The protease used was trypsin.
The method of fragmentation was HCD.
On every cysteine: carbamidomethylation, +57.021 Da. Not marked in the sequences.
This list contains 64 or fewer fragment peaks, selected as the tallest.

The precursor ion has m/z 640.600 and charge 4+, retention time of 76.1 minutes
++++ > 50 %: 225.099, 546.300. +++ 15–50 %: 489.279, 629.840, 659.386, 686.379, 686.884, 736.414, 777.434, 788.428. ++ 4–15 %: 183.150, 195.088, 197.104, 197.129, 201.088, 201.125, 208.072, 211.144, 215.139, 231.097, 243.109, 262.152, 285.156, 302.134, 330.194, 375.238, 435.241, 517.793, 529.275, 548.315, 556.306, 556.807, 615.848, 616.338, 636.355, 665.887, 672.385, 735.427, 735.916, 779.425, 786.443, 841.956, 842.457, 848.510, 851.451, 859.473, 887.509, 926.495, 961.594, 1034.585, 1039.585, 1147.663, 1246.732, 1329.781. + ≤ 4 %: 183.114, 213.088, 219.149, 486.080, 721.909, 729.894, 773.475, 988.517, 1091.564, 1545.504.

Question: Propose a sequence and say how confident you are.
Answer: SHPILAQLHNFLVTEAELGNLSR (confidence 99%)

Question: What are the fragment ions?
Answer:
262.152	y2 +SR
375.238	y3 +L
489.279	y4 +N
546.300	y5 +G
659.386	y6 +L
330.194	y6^2+
788.428	y7 +E
859.473	y8 +A
988.517	y9 +E
225.099	b2 +SH
435.241	b4 +PI
548.315	b5 +L
556.306	b10^2+
629.840	b11^2+ +F
686.379	b12^2+ +L
735.916	b13^2+ +V
786.443	b14^2+ +T
529.275	y5-NH3
777.434	b14-H2O^2+
841.956	b15-H2O^2+
197.104	a2
183.114	int VT-H2O
183.150	int PI-CO
201.088	int EA
201.125	int VT
211.144	int PI
213.088	int TE-H2O
231.097	int TE
285.156	int LGN
302.134	int TEA
686.884	b12^2+ 13C
736.414	b13^2+ 13C
842.457	b15-H2O^2+ 13C
Likely also present: ELAEVSDDVIIVTSSLTK, 3+, precursor 640.35. Ions: y6 636.355, y7 735.427, y8 848.510, y9 961.594